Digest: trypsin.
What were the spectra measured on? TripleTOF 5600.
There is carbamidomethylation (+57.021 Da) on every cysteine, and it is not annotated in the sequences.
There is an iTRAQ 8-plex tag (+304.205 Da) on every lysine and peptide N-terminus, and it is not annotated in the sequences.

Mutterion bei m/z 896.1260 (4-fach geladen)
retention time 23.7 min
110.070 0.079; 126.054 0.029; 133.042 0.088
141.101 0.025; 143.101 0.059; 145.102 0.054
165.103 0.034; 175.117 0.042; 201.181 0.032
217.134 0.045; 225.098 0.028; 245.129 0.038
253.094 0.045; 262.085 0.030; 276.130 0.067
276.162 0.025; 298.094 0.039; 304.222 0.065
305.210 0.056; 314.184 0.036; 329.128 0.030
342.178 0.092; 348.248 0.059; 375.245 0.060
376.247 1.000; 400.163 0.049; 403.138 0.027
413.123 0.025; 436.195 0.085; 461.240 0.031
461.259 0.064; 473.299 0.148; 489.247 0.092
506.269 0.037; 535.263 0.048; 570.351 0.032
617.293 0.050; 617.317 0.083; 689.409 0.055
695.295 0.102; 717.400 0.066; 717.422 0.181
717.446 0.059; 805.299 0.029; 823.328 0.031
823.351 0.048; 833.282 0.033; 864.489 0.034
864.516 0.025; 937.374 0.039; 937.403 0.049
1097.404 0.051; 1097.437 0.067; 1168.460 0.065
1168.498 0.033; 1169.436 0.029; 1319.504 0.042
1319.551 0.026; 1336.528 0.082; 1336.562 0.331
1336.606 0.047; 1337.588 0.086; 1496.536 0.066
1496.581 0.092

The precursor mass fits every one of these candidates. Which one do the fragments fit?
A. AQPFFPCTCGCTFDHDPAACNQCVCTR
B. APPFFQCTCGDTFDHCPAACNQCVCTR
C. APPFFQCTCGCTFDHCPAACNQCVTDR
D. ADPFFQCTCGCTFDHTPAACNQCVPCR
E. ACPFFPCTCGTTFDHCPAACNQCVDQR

Option: B; peptide: APPFFQCTCGDTFDHCPAACNQCVCTR.

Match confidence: 99%
Interpreted peaks: immonium H 110.070 | immonium C(cam) 133.042 | y1 175.117 | int. PF-CO 217.134 | int. DH-CO 225.098 | int. PF 245.129 | int. DH 253.094 | int. CT 262.085 | y2 276.162 | int. HC 298.094 | tag ion 305.210 | int. CPA 329.128 | int. PPF 342.178 | a1 348.248 | b1 376.247 | int. FDH 400.163 | int. CNQ 403.138 | int. DHC 413.123 | y3 436.195 | b2 473.299 | int. PPFF 489.247 | y4 535.263 | b3 570.351 | y5 695.295 | b4 717.422 | y6 823.351 | b5 864.489 | y7 937.403 | y8 1097.437 | y9 1168.460 | y11 1336.562 | y12 1496.581